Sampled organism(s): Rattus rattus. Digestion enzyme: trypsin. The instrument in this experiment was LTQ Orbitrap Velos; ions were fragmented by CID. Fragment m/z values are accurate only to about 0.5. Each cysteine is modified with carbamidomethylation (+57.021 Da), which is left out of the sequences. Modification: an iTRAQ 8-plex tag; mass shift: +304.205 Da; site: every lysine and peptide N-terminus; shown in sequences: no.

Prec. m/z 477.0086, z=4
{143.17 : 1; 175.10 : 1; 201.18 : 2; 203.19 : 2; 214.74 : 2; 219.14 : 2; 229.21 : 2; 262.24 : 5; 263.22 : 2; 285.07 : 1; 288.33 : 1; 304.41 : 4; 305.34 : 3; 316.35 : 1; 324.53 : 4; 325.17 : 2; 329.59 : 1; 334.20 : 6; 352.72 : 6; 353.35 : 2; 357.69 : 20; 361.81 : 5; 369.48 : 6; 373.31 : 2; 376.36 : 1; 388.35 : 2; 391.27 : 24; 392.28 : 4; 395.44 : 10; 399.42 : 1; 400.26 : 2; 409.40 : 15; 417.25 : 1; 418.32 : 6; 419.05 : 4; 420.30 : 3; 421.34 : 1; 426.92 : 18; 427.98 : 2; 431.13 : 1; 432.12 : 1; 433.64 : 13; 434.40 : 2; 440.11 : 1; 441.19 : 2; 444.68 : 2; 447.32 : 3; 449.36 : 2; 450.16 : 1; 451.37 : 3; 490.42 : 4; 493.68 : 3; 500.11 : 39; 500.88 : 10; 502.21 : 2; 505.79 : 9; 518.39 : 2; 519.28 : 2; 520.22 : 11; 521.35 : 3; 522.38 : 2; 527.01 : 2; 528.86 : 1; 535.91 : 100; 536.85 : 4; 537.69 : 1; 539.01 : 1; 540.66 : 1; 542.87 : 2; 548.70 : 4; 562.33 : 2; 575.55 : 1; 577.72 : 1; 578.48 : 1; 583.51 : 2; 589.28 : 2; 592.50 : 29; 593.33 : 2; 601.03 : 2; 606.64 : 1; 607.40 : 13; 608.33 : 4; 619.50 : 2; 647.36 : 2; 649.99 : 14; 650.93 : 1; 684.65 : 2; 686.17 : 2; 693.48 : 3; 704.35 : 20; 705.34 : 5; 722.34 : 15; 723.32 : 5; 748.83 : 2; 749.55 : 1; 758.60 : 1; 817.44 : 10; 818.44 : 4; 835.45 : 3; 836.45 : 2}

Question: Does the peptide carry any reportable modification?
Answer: No reportable modification.

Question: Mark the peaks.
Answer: y2 = 262.24, y3 = 391.27, y4 = 520.22, y5 = 607.40, y6 = 722.34, y6(2+) = 361.81, y7 = 835.45, b2(2+) = 426.92, b3(2+) = 500.11, b4(2+) = 535.91, b5(2+) = 592.50, b6(2+) = 649.99, b7(2+) = 693.48, y5-H2O = 589.28, y6-H2O = 704.35, y7-H2O = 817.44, y7-H2O(2+) = 409.40, y3 iso1 = 392.28, y4 iso1 = 521.35, y5 iso1 = 608.33, y6 iso1 = 723.32, y7 iso1 = 836.45

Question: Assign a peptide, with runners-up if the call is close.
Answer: KDFALDSEESR (prob. 99%)

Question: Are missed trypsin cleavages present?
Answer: Yes, 1: after K1.

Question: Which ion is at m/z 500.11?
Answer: Ion b3(2+) is the peak at m/z 500.11: the first 3 residues (KDF), charge 2+.

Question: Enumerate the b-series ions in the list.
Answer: b2, b3, b4, b5, b6 and b7.

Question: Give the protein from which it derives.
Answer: CCR4-NOT transcription complex, subunit 1 (Cnot1, G3V7M0, Rattus norvegicus), residues 1426 to 1436.